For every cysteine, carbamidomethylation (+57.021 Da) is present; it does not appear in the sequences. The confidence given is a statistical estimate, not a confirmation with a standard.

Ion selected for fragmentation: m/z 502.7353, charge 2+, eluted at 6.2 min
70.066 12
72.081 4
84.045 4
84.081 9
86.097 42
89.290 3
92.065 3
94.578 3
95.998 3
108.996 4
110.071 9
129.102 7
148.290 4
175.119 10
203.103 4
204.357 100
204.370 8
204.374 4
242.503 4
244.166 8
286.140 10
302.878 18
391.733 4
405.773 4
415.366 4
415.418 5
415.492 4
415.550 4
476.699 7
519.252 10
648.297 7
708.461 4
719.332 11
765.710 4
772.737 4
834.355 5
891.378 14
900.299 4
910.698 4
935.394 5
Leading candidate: IGDAEGSAER
Match probability: 99%
Modified residues: none; Molecular formula: C39H65N13O18; Calculated mass: 1003.4571 Da; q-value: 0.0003; Organism: Mus musculus; Neutral mass: 1003.456 Da; Residues the ladder does not order: G6-E9
Fragment assignments: imm L/I (86.097); y9 (891.378); y7 (719.332); y1 (175.119); y5 (519.252); b3 (286.140); y6 (648.297); y8 (834.355); imm E-H2O (84.045)

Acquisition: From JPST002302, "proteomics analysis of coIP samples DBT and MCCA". The sample originates from Mus musculus. Cleaved with trypsin. Instrument: Q Exactive (fragmentation by HCD).